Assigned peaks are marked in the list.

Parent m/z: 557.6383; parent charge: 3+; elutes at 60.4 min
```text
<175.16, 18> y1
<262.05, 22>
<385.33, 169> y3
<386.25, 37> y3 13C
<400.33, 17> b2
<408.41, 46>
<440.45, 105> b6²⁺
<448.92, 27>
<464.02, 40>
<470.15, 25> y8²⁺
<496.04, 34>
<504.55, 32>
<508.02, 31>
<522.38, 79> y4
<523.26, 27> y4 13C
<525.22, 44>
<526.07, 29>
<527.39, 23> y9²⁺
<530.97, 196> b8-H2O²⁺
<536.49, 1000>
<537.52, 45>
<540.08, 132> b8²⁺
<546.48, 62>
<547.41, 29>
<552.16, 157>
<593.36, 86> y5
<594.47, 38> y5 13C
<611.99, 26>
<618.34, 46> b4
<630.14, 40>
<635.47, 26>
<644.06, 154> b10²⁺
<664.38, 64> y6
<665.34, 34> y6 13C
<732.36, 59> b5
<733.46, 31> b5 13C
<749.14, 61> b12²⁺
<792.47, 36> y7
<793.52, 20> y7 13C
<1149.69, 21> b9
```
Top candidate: [TMT6plex]-AVFANM[Oxidation]QAAHPIR
ID confidence: 99%
Lower-ranked matches: n/a
Mods: a TMT 6/10/11-plex tag on the N-terminus and oxidation on M6
Formula: C71[13C]4H120N21[15N]O19S
Theoretical neutral mass: 1669.8925 Da
Precursor mass error: +0.3 ppm
Share of listed intensity explained: 47%
Protein: Pyruvate:ferredoxin oxidoreductase (PAPYR_7937, A0ABQ8UEB4)
Neutral mass: 1669.893 Da

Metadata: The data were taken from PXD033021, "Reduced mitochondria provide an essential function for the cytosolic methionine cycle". The material is from Paratrimastix pyriformis. Sample details: material: cells; tmt channels: differential centrifugation subcellular fractions (LOPIT). The proteins underwent trypsin digestion. MS instrument: Orbitrap Fusion | fragmentation: CID. Fragment masses are of low resolution, good to about 0.5 m/z.